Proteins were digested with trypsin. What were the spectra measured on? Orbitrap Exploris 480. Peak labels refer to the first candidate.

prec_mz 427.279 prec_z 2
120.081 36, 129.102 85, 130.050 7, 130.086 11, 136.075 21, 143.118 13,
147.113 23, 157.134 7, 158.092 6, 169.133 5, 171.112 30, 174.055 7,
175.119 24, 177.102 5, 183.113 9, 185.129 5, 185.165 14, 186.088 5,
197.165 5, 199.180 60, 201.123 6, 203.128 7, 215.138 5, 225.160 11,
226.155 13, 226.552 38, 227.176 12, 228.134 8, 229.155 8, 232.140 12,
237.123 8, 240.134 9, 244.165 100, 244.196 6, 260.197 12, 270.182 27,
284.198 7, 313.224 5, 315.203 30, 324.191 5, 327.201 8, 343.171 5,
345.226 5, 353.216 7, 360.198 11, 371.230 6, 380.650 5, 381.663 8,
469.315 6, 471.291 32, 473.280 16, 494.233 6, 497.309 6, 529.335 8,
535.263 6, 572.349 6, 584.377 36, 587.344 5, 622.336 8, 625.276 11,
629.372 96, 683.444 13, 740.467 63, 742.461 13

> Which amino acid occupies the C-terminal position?
Lysine, written K.

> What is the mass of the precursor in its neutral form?
Taking the proton mass 1.00728 off the m/z and then multiplying by 2 gives 852.543 Da.

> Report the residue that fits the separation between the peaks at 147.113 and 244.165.
The two peaks differ by 97.052; this matches proline (P), residue mass 97.053.

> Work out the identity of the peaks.
147.113 (y1); 244.165 (y2); 315.203 (y3); 471.291 (y5); 584.377 (y6); 683.444 (y7); 740.467 (y8); 171.112 (b2); 270.182 (b3); 129.102 (y1-H2O); 130.086 (y1-NH3); 226.155 (y2-H2O); 143.118 (a2); 228.134 (internal-GVA); 327.201 (internal-GVIG)

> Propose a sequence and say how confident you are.
1) IGVIGVAPK, probability 0.99

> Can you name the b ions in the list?
b2 and b3.

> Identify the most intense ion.
The peak at m/z 244.165 is assigned to y2, which represents the last 2 residues (PK), charge 1+.

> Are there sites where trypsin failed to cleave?
No.